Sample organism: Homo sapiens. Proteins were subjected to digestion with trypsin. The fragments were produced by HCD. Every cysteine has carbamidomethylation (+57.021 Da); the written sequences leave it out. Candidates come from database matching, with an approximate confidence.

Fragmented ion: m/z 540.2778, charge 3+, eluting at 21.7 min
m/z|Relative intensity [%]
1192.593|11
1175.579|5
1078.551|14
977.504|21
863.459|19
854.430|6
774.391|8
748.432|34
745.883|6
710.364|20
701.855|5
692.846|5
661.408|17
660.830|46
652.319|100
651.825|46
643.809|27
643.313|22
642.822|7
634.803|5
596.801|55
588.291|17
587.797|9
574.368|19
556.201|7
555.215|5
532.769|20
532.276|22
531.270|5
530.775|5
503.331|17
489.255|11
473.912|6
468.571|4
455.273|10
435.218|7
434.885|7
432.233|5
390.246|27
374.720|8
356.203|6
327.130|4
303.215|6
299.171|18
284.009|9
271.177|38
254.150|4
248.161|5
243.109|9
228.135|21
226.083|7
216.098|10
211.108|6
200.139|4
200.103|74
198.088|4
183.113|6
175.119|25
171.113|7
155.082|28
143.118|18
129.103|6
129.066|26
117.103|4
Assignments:
129.066 b2
143.118 int(AV-CO)
171.113 int(AV)
175.119 y1
198.088 int(NT-H2O)
200.103 b3
200.139 int(VQ-CO)
216.098 int(NT)
228.135 int(VQ)
243.109 int(QN)
271.177 a4
299.171 b4
303.215 y2
374.720 y7++
390.246 y3
432.233 y8++
473.912 y13+++
489.255 y9++
503.331 y4
530.775 y10-H2O++
531.270 y10-NH3++
574.368 y5
587.797 y11-H2O++
588.291 y11-NH3++
596.801 y11++
651.825 y12-H2O++
652.319 y12-NH3++
660.830 y12++
701.855 y13-NH3++
710.364 y13++
745.883 y14++
748.432 y7
774.391 y15++
863.459 y8
977.504 y9
1078.551 y10
1192.593 y11
First choice: AGAVQNTNDSSALSKR, very strong
Elemental formula: C64H111N23O26; Calculated mass: 1617.8071 Da; Error: +2.8 ppm; Protein: tRNA wybutosine-synthesizing protein 4 (LCMT2, O60294); Taxon: Homo sapiens